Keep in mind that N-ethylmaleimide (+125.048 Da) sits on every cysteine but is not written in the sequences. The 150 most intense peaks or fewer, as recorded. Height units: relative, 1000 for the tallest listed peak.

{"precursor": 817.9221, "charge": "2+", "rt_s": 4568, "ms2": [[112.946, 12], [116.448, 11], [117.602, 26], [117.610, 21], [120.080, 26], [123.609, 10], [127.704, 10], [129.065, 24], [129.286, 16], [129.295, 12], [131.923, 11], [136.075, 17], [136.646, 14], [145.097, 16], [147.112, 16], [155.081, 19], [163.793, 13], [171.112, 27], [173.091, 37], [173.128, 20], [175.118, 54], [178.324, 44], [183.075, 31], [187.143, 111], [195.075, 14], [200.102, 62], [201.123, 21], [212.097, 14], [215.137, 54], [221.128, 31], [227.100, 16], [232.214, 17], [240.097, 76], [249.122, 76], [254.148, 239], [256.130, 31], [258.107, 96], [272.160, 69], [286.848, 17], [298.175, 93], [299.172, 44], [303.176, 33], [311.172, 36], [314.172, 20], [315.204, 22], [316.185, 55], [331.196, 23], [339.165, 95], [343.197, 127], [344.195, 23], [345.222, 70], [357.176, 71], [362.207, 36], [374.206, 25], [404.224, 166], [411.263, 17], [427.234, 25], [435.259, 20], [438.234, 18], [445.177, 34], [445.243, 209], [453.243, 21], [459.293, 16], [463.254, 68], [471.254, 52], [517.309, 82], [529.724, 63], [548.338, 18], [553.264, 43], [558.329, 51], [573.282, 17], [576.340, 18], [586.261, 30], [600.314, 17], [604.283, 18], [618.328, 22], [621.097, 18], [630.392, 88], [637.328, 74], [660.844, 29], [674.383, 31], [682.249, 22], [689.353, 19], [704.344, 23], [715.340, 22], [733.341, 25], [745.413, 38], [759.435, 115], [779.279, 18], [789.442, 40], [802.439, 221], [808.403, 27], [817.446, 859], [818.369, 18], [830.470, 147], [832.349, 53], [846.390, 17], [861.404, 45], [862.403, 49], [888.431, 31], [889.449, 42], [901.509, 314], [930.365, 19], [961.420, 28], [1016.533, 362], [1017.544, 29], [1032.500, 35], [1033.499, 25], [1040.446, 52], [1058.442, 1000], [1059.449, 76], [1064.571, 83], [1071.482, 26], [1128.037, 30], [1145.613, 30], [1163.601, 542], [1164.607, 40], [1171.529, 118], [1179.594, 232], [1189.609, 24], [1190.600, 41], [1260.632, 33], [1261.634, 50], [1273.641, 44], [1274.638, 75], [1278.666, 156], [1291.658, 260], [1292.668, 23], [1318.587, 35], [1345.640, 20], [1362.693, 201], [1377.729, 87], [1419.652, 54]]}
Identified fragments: {"175.118": "y1 +R", "345.222": "y3 +GL", "674.383": "y6 +TID", "745.413": "y7 +A", "802.439": "y8 +G", "901.509": "y9 +V", "1064.571": "y10 +Y", "1179.594": "y11 +D", "1278.666": "y12 +V", "1377.729": "y13 +V", "258.107": "b2 +EQ", "357.176": "b3 +V", "1261.634": "y12-NH3", "240.097": "b2-H2O", "339.165": "b3-H2O", "438.234": "b4-H2O", "553.264": "b5-H2O", "314.172": "int. VVD", "343.197": "int. GATI", "136.075": "imm Y"}
Peptide call: EQVVDYVGATIDGLR (confidence 99%)
Modifications: none
Molecular formula: C71H115N19O25
Theoretical neutral mass: 1633.8312 Da
Bonds covered: 10 of 14
Protein: BY PROTMAP: gi|472588453|gb|EMS25925.1| protein tyrosine phosphatase [Rhodosporidium toruloides NP11] gi|647396245|emb|CDR38269.1| RHTO0S03e07206g1_1 [Rhodosporidium toruloides] (FGENESH: predicted gene_1.569, A0A0K3C7A3)
Position in protein: 353-367
Protein's organism: Rhodotorula toruloides
Neutral mass: 1633.830 Da
Residues whose order the peaks leave open: E1-Q2, T10-D12, G13-L14

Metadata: The study's record names Yarrowia lipolytica and Rhodotorula toruloides. The enzyme used for digestion was trypsin. Fragmentation technique: HCD.